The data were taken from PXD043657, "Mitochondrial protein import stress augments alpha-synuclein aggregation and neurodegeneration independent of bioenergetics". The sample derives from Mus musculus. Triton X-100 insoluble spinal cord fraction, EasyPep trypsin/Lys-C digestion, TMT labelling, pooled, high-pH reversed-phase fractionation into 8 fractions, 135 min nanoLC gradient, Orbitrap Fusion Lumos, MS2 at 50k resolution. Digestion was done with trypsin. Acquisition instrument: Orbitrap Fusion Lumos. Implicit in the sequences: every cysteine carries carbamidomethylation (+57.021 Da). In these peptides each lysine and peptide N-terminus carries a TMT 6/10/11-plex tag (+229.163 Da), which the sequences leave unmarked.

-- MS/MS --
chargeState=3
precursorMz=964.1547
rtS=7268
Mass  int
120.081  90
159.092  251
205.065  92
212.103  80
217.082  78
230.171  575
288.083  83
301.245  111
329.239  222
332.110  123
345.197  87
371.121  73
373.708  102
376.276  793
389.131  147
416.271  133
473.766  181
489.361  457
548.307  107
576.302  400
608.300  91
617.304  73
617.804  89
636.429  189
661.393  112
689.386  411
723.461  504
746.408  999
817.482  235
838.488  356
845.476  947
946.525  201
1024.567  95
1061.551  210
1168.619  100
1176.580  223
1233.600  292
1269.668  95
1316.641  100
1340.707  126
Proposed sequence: VSCLGVTDDGM[+15.9949]AVATGSWDSFLK - 0.99
Calculated mass: 2889.4294 Da
Error: +4.4 ppm
Matched intensity: 92%
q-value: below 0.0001
Stretches of unproven order: M11-V13, G16-S17
What each peak is: y1 = 376.28; y2 = 489.36; y3 = 636.43; y4 = 723.46; y5 = 838.49; y6 = 1024.57; y8 = 1168.62; y9 = 1269.67; y10 = 1340.71; b1 = 329.24; b2 = 416.27; b3 = 576.30; b4 = 689.39; b5 = 746.41; b6 = 845.48; b7 = 946.53; b8 = 1061.55; b9 = 1176.58; b10 = 1233.60; b11-CH4SO = 1316.64; a1 = 301.25; a3 = 548.31; a4 = 661.39; a6 = 817.48; GM[+15.9949] internal = 205.07; TD internal = 217.08; DDG internal = 288.08; TDD internal = 332.11; TDDG internal = 389.13; imm(F) = 120.08; imm(W) = 159.09; cleaved tag = 230.17